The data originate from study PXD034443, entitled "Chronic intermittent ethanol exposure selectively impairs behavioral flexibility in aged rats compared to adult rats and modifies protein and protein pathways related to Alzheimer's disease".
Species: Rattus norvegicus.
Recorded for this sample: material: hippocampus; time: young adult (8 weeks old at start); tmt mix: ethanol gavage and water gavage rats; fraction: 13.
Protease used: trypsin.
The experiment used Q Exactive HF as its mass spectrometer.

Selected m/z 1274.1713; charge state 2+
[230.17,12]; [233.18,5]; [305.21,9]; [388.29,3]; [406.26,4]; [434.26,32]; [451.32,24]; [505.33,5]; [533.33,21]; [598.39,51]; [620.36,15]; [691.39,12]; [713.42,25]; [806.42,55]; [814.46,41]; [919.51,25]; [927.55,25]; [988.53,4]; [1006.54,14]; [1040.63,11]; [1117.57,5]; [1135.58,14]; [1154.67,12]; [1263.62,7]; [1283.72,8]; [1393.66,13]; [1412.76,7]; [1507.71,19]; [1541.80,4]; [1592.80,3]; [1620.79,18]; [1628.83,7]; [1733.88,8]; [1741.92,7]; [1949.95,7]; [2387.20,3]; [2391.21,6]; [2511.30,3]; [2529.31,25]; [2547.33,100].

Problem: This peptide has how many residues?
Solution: The peptide is 17 residues long.

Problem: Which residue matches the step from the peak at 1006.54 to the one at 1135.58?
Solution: The spacing comes out at 129.04. That corresponds to glutamate (E), residue mass 129.04.

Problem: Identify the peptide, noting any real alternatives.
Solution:
1) [+304.2071]-EVSADLSEEENLLTDFK[+304.2071] (99%)

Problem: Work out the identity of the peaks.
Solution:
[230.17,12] [none]; [233.18,5] [none]; [305.21,9] [whole tag]; [388.29,3] [none]; [406.26,4] [a1]; [434.26,32] [b1]; [451.32,24] [y1]; [505.33,5] [a2]; [533.33,21] [b2]; [598.39,51] [y2]; [620.36,15] [b3]; [691.39,12] [b4]; [713.42,25] [y3]; [806.42,55] [b5]; [814.46,41] [y4]; [919.51,25] [b6]; [927.55,25] [y5]; [988.53,4] [b7-H2O]; [1006.54,14] [b7]; [1040.63,11] [y6]; [1117.57,5] [b8-H2O]; [1135.58,14] [b8]; [1154.67,12] [y7]; [1263.62,7] [none]; [1283.72,8] [y8]; [1393.66,13] [b10]; [1412.76,7] [y9]; [1507.71,19] [b11]; [1541.80,4] [y10]; [1592.80,3] [a12]; [1620.79,18] [b12]; [1628.83,7] [y11]; [1733.88,8] [b13]; [1741.92,7] [y12]; [1949.95,7] [b15]; [2387.20,3] [none]; [2391.21,6] [none]; [2511.30,3] [none]; [2529.31,25] [none]; [2547.33,100] [precursor].

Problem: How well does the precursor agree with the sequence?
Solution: The m/z calculates to 1274.1697, so the error is +1.2 ppm.